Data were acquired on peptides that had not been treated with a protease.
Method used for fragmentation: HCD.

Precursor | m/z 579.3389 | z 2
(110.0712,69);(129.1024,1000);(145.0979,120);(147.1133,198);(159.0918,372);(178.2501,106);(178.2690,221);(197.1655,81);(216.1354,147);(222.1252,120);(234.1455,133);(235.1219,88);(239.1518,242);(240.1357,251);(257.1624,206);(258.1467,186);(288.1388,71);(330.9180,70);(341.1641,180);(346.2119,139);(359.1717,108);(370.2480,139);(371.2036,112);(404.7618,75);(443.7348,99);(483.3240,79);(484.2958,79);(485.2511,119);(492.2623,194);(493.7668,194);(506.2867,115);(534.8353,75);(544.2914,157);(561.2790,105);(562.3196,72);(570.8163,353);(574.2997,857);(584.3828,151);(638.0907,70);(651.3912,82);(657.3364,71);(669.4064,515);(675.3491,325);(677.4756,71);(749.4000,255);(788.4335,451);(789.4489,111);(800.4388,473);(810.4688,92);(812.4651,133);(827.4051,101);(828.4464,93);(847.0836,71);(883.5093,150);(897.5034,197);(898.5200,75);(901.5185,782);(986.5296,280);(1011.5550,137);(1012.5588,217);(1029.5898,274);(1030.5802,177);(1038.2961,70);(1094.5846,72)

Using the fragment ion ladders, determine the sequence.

The precursor at m/z 579.3389, charge 2+, has a neutral mass of 1156.663 Da.

Stepping through the y ions from the C-terminus, beginning from water plus a proton (19.018):
y1 147.1133: +128.0955 = K
y3 346.2119: +199.0986 = a gap that may be A + Q (this step gives no order)
y5 574.2997: +228.0878 = a gap that may be M + P, or N + N (this step gives no order)
y6 675.3491: +101.0494 = T
y7 788.4335: +113.0844 = L/I
y8 901.5185: +113.0850 = L/I
y9 1029.5898: +128.0713 = Q
Spacing between the final y ion and MH+: 128.08 = K

Beginning at a proton (1.007), read the b ions from the N-terminus:
b2 257.1624: +256.1551 = a gap that may be K + Q (this step gives no order)
b3 370.2480: +113.0856 = L/I
b4 483.3240: +113.0760 = L/I
b5 584.3828: +101.0588 = T
b7 812.4651: +228.0823 = a gap that may be M + P, or N + N (this step gives no order)
b8 883.5093: +71.0442 = A
b9 1011.5550: +128.0457 = Q
What is left from the last b ion to MH+ less water: 128.10 = K

Partial sequence: KQLLT<gap 228.0823>AQK. Any L could be I.

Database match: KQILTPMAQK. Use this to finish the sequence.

Gap 228.0823 -> PM (228.093)
Calculated mass 1156.664 Da; observed 1156.663 Da.

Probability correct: 99%
What each peak is:
129.1024 → y1-H2O
147.1133 → y1
239.1518 → b2-H2O
240.1357 → b2-NH3
257.1624 → b2
258.1467 → y2-NH3
346.2119 → y3
370.2480 → b3
483.3240 → b4
506.2867 → b9++
570.8163 → p-NH3++
574.2997 → y5
584.3828 → b5
657.3364 → y6-H2O
675.3491 → y6
788.4335 → y7
812.4651 → b7
883.5093 → b8
901.5185 → y8
1011.5550 → b9
1012.5588 → y9-NH3
1029.5898 → y9